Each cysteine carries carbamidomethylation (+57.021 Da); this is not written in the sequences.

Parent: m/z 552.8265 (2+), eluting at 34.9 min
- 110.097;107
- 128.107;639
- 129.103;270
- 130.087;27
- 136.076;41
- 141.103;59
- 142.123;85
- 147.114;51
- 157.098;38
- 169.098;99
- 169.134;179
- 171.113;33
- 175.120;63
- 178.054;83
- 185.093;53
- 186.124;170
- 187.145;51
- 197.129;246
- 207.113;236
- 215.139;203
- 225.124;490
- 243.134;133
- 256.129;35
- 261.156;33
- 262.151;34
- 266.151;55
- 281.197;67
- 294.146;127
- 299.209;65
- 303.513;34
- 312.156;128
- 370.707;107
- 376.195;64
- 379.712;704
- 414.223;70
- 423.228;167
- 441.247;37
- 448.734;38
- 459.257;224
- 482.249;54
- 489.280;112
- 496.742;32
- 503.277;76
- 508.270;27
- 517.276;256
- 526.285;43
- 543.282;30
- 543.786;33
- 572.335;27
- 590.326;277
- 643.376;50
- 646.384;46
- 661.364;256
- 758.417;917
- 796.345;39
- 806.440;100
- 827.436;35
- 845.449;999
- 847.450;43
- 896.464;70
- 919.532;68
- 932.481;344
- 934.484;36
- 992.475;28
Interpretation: GKLYAIPTNK (strong)
Mods: none | Intensity explained: 15% | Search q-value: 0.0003 | Protein: ABC transporter substrate-binding protein (KB449_19570, A0ABT6TMN1) | Position in protein: 176-185 | Measured neutral mass: 1103.638 Da | Order not shown by the fragments: G1-K2, P7-T8
Peak identities:
| m/z | ion |
|---|---|
| 147.114 | y1 |
| 261.156 | y2 |
| 459.257 | y4 |
| 572.335 | y5 |
| 643.376 | y6 |
| 806.440 | y7 |
| 919.532 | y8 |
| 186.124 | b2 |
| 299.209 | b3 |
| 646.384 | b6 |
| 129.103 | y1-H2O |
| 130.087 | y1-NH3 |
| 441.247 | y4-H2O |
| 169.098 | b2-NH3 |
| 281.197 | b3-H2O |
| 136.076 | immonium Y |

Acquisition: The sample was obtained from Cohnella sp. Experimental condition: strain: 56 VKM B-36720; genome: JAZDQE000000000; material: culture supernatant (secretome); extract: in-gel tryptic digest. Digestion was done with trypsin. Fragment spectra were generated by HCD and measured on Q Exactive HF.